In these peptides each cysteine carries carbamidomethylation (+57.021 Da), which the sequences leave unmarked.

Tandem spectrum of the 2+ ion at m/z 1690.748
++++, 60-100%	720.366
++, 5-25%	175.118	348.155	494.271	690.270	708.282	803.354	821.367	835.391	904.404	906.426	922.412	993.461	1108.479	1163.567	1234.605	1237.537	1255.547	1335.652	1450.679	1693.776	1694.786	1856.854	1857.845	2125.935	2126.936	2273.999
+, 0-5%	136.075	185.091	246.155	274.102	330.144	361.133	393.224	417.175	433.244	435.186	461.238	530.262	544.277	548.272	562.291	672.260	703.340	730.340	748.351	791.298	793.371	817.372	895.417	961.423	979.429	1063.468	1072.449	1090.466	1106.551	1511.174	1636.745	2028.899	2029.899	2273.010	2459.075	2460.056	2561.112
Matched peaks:
- y1, 175.118
- y2, 246.155
- y3, 393.224
- y4, 494.271
- y6, 720.366
- y7, 835.391
- y8, 906.426
- y9, 993.461
- y10, 1106.551
- y11, 1163.567
- y12, 1234.605
- y13, 1335.652
- y14, 1450.679
- y15, 1636.745
- y16, 1693.776
- y17, 1856.854
- y19, 2028.899
- y20, 2125.935
- y20(2+), 1063.468
- y21, 2273.010
- y23, 2459.075
- b3, 274.102
- b4, 361.133
- b7, 708.282
- b8, 821.367
- b9, 922.412
- b10, 979.429
- b11, 1108.479
- b12, 1255.547
- y6-NH3, 703.340
- b7-H2O, 690.270
- b8-H2O, 803.354
- b9-H2O, 904.404
- b10-H2O, 961.423
- b11-H2O, 1090.466
- b12-H2O, 1237.537
- a8, 793.371
- int SP, 185.091
- int PSY-H2O, 330.144
- int PSY, 348.155
- int FPGD, 417.175
- int SPSY, 435.186
- int PSYL, 461.238
- Imm-Y, 136.075
- y16 M+1, 1694.786
- y17 M+1, 1857.845
- y19 M+1, 2029.899
- y20 M+1, 2126.936
- y21 M+1, 2273.999
Best hit: SGESPSYLTGEFPGDYGWDTAGLSADPETFAR
P(correct): 99%
PTMs: none
Elemental formula: C150H210N36O54
Theoretical neutral mass: 3379.4793 Da
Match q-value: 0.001
Specificity: one end was not made by the enzyme

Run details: The sample material stems from Arabidopsis thaliana. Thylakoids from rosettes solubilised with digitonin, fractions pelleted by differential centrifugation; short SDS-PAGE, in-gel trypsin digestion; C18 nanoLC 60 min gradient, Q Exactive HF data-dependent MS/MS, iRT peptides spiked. Recorded for this sample: strain: Col-0; genotype: wild type; material: thylakoid grana fraction. The proteins had been digested by trypsin. Fragmentation technique: HCD.